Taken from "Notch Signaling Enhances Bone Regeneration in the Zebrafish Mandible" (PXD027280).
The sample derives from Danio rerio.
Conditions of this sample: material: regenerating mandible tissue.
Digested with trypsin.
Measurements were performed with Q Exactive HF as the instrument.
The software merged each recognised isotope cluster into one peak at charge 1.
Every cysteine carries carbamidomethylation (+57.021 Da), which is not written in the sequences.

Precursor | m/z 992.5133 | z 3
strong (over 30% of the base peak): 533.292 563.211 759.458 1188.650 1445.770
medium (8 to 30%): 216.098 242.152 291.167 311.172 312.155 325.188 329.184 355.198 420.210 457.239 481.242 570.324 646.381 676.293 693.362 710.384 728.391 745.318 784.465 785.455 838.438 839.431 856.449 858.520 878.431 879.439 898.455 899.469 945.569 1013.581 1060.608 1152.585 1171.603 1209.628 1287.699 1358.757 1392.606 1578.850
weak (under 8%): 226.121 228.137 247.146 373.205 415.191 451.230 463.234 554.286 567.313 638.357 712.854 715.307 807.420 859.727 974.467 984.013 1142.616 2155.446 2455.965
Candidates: {"NTLQLSAQSGSLCGLSAVDQSVLILESGK": "confident, 99%"}
Mods: only the fixed ones; Molecular formula: C125H215N35O46S; Matched intensity: 55%; Cleavages seen: 17 of 28; Protein match: Alpha-2-macroglobulin-P isoform X1 (a2m2a, A0A8M1QHK3); Position in protein: 585-613; Observed mass: 2974.518 Da
What each peak is: y3 (291.167); y4 (420.210); y5 (533.292); y6 (646.381); y7 (759.458); y8 (858.520); y9 (945.569); y11 (1188.650); y12 (1287.699); y13 (1358.757); y14 (1445.770); b2 (216.098); b3 (329.184); b4 (457.239); b5 (570.324); b7 (728.391); b8 (856.449); y11-NH3 (1171.603); b3-H2O (311.172); b3-NH3 (312.155); b7-H2O (710.384); b8-H2O (838.438); b8-NH3 (839.431)